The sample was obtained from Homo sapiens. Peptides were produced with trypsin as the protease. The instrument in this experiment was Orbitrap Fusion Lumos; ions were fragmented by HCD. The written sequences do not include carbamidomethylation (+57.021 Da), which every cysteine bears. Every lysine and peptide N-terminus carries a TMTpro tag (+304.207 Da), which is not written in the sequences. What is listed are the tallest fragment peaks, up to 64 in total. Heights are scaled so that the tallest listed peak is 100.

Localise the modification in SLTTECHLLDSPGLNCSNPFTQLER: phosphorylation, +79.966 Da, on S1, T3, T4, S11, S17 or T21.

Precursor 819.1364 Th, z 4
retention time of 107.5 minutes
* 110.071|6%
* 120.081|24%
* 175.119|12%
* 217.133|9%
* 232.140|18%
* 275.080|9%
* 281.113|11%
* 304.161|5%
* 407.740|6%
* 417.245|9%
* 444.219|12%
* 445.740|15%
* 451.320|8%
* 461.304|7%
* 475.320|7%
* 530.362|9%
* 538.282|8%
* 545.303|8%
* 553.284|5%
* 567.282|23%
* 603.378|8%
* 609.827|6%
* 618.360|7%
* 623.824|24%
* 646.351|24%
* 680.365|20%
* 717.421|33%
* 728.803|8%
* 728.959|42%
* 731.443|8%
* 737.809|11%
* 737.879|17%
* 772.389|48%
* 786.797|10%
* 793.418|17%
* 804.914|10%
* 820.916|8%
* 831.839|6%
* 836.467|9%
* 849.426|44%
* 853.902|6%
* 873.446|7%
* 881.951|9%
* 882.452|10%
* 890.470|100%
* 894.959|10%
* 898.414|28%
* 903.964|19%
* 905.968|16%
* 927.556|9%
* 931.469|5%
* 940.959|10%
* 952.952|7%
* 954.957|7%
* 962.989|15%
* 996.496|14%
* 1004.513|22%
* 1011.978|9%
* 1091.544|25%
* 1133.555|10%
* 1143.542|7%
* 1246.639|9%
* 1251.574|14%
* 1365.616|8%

On the basis of b13++ at 898.414, y9 at 1091.544 and y10 at 1251.574, the site that fits is S11, not S17. Supporting ion data: b7++ at 567.282, b8++ at 623.824 and b9++ at 680.365. Fit: S11, not T4. The modification must be on S11, not on T3, to fit b7++ at 567.282, b8++ at 623.824 and b9++ at 680.365. The location is S11: SLTTECHLLDS(+79.97)PGLNCSNPFTQLER.

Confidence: near certain
Fragment ions:
y7: 890.470
b11-H3PO4++: 772.389
b13-H3PO4++: 849.426
b13++: 898.414
y9: 1091.544
b8++: 623.824
y5: 646.351
F immonium: 120.081
b7++: 567.282
y8: 1004.513
b9++: 680.365
b10++: 737.879
y6: 793.418
b14-H3PO4++: 905.968
y7++: 445.740
b15-H3PO4++: 962.989
b6: 996.496
y10: 1251.574
y1: 175.119
b7: 1133.555
y3: 417.245
b5: 836.467
b8: 1246.639
internal NC: 275.080
b15++: 1011.978
b12-H3PO4++: 820.916
y4: 545.303
y11: 1365.616
b18-H3PO4++: 1143.542
y7-NH3: 873.446
b14++: 954.957
H immonium: 110.071
y2: 304.161